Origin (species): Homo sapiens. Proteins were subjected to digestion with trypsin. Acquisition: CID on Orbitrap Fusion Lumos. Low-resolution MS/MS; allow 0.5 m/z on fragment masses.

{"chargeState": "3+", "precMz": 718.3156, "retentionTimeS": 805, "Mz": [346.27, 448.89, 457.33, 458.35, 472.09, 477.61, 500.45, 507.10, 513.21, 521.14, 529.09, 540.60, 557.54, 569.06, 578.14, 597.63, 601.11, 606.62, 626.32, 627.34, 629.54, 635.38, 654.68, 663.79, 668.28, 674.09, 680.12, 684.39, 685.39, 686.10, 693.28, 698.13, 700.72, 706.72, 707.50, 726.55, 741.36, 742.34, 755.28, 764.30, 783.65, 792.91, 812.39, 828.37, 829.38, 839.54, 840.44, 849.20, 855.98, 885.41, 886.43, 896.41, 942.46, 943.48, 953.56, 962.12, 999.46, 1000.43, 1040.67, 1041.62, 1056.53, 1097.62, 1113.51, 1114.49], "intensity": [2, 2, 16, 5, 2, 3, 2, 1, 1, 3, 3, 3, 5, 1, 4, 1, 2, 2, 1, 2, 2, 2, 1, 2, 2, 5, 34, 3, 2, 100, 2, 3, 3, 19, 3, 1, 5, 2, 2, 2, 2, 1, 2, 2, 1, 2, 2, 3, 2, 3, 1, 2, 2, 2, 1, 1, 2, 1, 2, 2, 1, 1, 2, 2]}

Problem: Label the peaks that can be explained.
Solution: p-H3PO4 3+ at 686.10, b17 2+ or y20-NH3 2+ at 706.72, b2 at 457.33, b2 iso1 at 458.35, y9 at 741.36, y15 2+ at 557.54, y8 at 684.39, y11 at 885.41, b14 2+ at 606.62, y7 at 627.34, y9 iso1 at 742.34, y12 at 942.46, b11 at 1040.67, y8 iso1 at 685.39, y11 iso1 at 886.43

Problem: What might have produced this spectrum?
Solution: [+229.1629]-QVPGGGGGGGSGGGGGSGGGGS[+79.9663]GGGR (90%)

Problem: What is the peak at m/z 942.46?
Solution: The peak at m/z 942.46 is y12: the last 12 residues (GGSGGGGSGGGR), charge 1+.

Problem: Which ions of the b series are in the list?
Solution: b2, b11 and b14.